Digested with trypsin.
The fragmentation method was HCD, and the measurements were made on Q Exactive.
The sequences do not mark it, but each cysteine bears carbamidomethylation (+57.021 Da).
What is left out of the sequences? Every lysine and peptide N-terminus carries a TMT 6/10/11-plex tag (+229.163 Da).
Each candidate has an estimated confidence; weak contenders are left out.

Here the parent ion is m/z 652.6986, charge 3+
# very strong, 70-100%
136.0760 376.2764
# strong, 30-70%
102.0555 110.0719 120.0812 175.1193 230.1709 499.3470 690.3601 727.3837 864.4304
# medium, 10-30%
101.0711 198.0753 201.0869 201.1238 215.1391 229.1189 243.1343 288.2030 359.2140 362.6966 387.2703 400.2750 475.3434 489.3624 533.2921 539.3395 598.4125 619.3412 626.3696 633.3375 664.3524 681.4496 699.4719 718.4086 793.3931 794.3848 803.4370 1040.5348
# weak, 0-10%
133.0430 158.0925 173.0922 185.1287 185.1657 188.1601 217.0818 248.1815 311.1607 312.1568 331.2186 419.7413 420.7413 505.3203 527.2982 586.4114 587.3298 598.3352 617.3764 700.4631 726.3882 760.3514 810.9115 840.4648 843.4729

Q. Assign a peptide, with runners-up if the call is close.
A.
1. EPAAEIEALLGMDLVR (confidence 0.99)

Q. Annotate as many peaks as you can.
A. cleaved tag at 230.1709; b5 at 727.3837; E immonium at 102.0555; y6 at 690.3601; y1 at 175.1193; y7 at 803.4370; y5 at 633.3375; y15^3 at 533.2921; b1 at 359.2140; y3 at 387.2703; b8 at 1040.5348; b6 at 840.4648; b4 at 598.3352; y1-NH3 at 158.0925; a1 at 331.2186; b3 at 527.2982